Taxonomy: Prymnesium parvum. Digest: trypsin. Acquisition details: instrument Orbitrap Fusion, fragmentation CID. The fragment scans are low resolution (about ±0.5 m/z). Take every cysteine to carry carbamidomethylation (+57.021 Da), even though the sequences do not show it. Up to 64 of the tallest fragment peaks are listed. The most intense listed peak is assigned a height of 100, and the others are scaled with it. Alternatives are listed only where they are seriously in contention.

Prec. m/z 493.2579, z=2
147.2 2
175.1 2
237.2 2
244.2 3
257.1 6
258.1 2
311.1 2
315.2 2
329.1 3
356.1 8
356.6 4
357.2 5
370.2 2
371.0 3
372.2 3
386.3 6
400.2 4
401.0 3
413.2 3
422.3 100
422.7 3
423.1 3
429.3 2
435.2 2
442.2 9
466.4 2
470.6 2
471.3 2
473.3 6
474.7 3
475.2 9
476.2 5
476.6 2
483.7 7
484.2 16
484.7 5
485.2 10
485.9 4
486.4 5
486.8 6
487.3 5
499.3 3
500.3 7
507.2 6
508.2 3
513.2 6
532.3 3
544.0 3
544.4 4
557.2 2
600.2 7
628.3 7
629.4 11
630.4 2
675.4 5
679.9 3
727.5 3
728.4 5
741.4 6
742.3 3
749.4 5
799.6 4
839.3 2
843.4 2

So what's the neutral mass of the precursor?
984.501 Da, which is the difference m/z − 1.00728 multiplied by 2.

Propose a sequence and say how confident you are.
AAPAMASPAAK (prob. 99%)

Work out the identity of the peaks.
m/z 147.2: y1
m/z 311.1: b4
m/z 386.3: y4
m/z 422.3: y9²⁺
m/z 442.2: b5
m/z 473.3: y5
m/z 484.2: parent-H2O²⁺
m/z 513.2: b6
m/z 544.4: y6
m/z 600.2: b7
m/z 675.4: y7
m/z 728.4: y8-H2O
m/z 839.3: b10
m/z 843.4: y9

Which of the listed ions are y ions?
y1, y4, y5, y6, y7 and y9.

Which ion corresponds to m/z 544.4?
That's y6 at m/z 544.4, in other words the last 6 residues (ASPAAK), charge 1+.

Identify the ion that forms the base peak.
m/z 422.3: y9²⁺, the last 9 residues (PAMASPAAK), charge 2+.